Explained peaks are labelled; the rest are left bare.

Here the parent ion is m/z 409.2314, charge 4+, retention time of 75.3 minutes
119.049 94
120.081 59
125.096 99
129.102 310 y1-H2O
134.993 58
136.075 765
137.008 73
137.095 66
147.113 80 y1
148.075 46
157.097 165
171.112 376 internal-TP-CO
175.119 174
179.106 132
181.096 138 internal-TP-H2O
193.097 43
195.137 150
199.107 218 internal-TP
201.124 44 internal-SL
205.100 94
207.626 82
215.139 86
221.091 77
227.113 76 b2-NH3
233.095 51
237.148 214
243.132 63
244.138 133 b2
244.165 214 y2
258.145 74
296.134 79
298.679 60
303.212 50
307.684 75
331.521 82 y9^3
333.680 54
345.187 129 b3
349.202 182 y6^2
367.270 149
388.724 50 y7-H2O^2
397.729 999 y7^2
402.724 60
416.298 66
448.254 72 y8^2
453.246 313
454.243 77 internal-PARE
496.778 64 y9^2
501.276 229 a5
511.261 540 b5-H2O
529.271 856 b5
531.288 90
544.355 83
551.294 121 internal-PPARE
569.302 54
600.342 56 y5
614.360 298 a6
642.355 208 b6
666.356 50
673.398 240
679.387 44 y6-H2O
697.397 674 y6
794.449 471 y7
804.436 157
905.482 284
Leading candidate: SRTPSLPTPPAREPK - firm, 99%
Mass error: +1.1 ppm
Share of listed intensity explained: 60%
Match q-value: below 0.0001
Protein: Microtubule-associated protein tau (MAPT, P57786)
Taxon: Macaca mulatta
Stretches of unproven order: S1-R2, P4-S5, A11-E13

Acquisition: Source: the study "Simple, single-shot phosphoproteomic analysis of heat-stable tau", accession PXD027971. Species in the dataset: Macaca mulatta and Rattus norvegicus. The sample: material: dorsolateral prefrontal cortex; time: 19.5 years of age; age group: aged, low tau phosphorylation; extract: heat-stable fraction, total lysate (unenriched). Digestion: trypsin. Measurements were performed with Q Exactive as the instrument.